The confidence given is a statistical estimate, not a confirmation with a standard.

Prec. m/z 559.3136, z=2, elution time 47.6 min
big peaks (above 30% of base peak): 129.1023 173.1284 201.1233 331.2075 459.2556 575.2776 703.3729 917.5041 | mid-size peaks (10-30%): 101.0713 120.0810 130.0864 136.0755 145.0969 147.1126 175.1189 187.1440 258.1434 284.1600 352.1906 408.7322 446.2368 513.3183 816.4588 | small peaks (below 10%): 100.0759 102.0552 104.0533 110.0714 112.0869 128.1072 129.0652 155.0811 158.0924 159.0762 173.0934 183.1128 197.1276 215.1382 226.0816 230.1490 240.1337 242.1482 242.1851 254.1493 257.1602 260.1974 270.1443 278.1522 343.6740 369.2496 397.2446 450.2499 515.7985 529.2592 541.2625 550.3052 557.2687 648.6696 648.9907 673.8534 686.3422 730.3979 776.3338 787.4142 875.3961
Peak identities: 175.1189 is y(1) +R, 331.2075 is y(3) +GV, 446.2368 is y(4) +D, 575.2776 is y(5) +E, 703.3729 is y(6) +K, 352.1906 is y(6)^2, 816.4588 is y(7) +L, 408.7322 is y(7)^2, 917.5041 is y(8) +T, 459.2556 is y(8)^2, 515.7985 is y(9)^2 +I, 201.1233 is b(2) +SI, 787.4142 is b(7), 158.0924 is y(1)-17, 257.1602 is y(2)-17, 557.2687 is y(5)-18, 686.3422 is y(6)-17, 343.6740 is y(6)-17^2, 450.2499 is y(8)-18^2, 183.1128 is b(2)-18, 284.1600 is b(3)-18, 397.2446 is b(4)-18, 173.1284 is a(2), 550.3052 is p-18^2, 187.1440 is internal-IT-28, 197.1276 is internal-IT-18, 215.1382 is internal-IT, 230.1490 is internal-KE-28, 240.1337 is internal-KE-18, 242.1851 is internal-LK, 258.1434 is internal-KE, 102.0552 is imm E, 112.0869 is imm R-17
Top candidate: SITLKEDGVR 99%
Modifications: none
Formula: C47H84N14O17
Calculated monoisotopic mass: 1116.6139 Da
Precursor error: -1.1 ppm
Bonds covered: 8 of 9
From protein: Solute carrier family 25 member 3 (Slc25a3, Q8VEM8)
Position in protein: 103-112
Taxon: Mus musculus
Cleavage: one end was not made by the enzyme

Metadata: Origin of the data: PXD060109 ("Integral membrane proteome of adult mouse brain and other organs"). Organism(s): Mus musculus. Conditions of this sample: genotype: wild type; material: heart; extract: integral membrane fraction (carbonate-extracted); time: adult. Proteins were cut into peptides with trypsin.